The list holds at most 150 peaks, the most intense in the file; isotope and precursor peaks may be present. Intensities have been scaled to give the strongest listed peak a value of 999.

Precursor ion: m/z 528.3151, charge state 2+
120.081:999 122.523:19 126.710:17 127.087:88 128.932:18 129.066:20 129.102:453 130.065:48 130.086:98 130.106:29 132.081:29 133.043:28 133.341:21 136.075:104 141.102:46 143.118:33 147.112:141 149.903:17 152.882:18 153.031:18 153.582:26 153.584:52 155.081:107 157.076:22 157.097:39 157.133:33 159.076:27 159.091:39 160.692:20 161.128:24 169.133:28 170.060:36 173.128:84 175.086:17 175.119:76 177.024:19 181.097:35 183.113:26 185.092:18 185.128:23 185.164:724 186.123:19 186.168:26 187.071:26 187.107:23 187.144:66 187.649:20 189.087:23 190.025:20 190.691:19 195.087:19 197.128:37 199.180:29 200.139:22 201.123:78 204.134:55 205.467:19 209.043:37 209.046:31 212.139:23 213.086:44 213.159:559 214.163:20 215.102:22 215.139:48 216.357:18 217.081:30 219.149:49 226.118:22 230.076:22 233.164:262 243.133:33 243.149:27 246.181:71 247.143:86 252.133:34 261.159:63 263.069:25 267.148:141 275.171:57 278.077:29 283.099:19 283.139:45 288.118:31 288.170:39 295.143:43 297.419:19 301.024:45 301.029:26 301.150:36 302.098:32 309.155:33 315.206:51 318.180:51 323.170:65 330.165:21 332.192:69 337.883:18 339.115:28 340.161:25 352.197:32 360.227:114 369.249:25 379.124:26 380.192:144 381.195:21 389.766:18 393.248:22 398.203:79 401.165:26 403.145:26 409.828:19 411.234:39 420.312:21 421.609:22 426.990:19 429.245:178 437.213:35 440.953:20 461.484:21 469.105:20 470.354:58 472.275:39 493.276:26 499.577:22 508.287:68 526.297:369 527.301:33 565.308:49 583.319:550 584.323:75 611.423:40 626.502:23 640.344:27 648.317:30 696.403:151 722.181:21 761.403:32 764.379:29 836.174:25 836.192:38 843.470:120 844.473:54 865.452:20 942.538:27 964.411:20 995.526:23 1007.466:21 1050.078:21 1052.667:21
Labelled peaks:
m/z 147.112: y1
m/z 204.134: y2
m/z 275.171: y3
m/z 332.192: y4
m/z 429.245: y5
m/z 526.297: y6
m/z 583.319: y7
m/z 696.403: y8
m/z 843.470: y9
m/z 942.538: y10
m/z 213.159: b2
m/z 360.227: b3
m/z 129.102: y1-H2O
m/z 130.086: y1-NH3
m/z 186.123: y2-H2O
m/z 187.107: y2-NH3
m/z 185.164: a2
m/z 127.087: int. GP-CO
m/z 129.066: int. GA
m/z 155.081: int. GP
m/z 219.149: int. VF-CO
m/z 226.118: int. PGA
m/z 233.164: int. FL-CO
m/z 247.143: int. VF
m/z 252.133: int. GPP
m/z 261.159: int. FL
m/z 283.139: int. PGAG
m/z 309.155: int. GPPG
m/z 318.180: int. FLG
m/z 323.170: int. PPGA
m/z 380.192: int. PPGAG
m/z 120.081: F immonium
m/z 130.106: y1-H2O 13C
m/z 186.168: a2 13C
m/z 214.163: b2 13C
m/z 381.195: int. PPGAG 13C
m/z 527.301: y6 13C
m/z 584.323: y7 13C
m/z 844.473: y9 13C
Match: IVFLGPPGAGK (99%)
Modifications: none | Elemental formula: C51H82N12O12 | Calculated mass: 1054.6175 Da | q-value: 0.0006 | Precursor neutral mass: 1054.616 Da | Residues whose order the peaks leave open: none

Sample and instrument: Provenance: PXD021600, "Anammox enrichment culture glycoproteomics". Species listed for the study: Candidatus Kuenenia stuttgartensis and Candidatus Brocadia sapporoensis. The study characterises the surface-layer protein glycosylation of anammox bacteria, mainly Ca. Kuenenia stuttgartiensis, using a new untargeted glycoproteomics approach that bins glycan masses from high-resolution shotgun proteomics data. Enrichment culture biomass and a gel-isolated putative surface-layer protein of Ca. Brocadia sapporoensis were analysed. Sample details: material: enrichment culture biomass. Digestion was done with trypsin. Instrument: Q Exactive (fragmentation by HCD).